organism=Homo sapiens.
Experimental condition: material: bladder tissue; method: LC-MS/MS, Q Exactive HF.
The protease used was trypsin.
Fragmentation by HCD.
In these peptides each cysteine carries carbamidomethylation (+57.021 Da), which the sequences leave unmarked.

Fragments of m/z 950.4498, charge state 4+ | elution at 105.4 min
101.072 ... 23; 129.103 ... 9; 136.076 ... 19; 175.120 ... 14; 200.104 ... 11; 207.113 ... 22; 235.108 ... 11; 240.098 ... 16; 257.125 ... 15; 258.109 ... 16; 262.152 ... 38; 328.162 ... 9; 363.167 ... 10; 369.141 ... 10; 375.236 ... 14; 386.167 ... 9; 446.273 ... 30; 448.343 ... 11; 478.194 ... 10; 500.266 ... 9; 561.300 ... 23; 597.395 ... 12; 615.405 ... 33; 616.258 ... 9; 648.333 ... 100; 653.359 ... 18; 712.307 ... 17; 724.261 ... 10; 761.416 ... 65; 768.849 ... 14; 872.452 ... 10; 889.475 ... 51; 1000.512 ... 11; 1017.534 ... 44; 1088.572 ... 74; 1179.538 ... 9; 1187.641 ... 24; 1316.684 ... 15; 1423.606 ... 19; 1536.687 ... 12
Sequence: AYQDMDIDKVDELMTDITEQQEVAQQISDAISR
Confidence: 99%
Chemical formula: C158H256N42O62S2; Explained intensity: 88%; Bonds covered: 19 of 32; Protein: Charged multivesicular body protein 4a (CHMP4A, Q9BY43); Residues: 116-148; Stretches of unproven order: A1-Y2, M5-D6, I7-V10, D11-E12, M14-Q21
Marked peaks:
101.072 ... 23 Imm-Q; 129.103 ... 9 unassigned; 136.076 ... 19 Imm-Y; 175.120 ... 14 y1; 200.104 ... 11 int AQ; 207.113 ... 22 a2; 235.108 ... 11 b2; 240.098 ... 16 int EQ-H2O; 257.125 ... 15 int QQ; 258.109 ... 16 int EQ; 262.152 ... 38 y2; 328.162 ... 9 int AQQ; 363.167 ... 10 b3; 369.141 ... 10 unassigned; 375.236 ... 14 y3; 386.167 ... 9 int EQQ; 446.273 ... 30 y4; 448.343 ... 11 unassigned; 478.194 ... 10 b4; 500.266 ... 9 y9-H2O++; 561.300 ... 23 y5; 597.395 ... 12 unassigned; 615.405 ... 33 unassigned; 616.258 ... 9 unassigned; 648.333 ... 100 y6; 653.359 ... 18 unassigned; 712.307 ... 17 b12++; 724.261 ... 10 b6; 761.416 ... 65 y7; 768.849 ... 14 b13++; 872.452 ... 10 y8-NH3; 889.475 ... 51 y8; 1000.512 ... 11 y9-NH3; 1017.534 ... 44 y9; 1088.572 ... 74 y10; 1179.538 ... 9 b10; 1187.641 ... 24 y11; 1316.684 ... 15 y12; 1423.606 ... 19 b12; 1536.687 ... 12 b13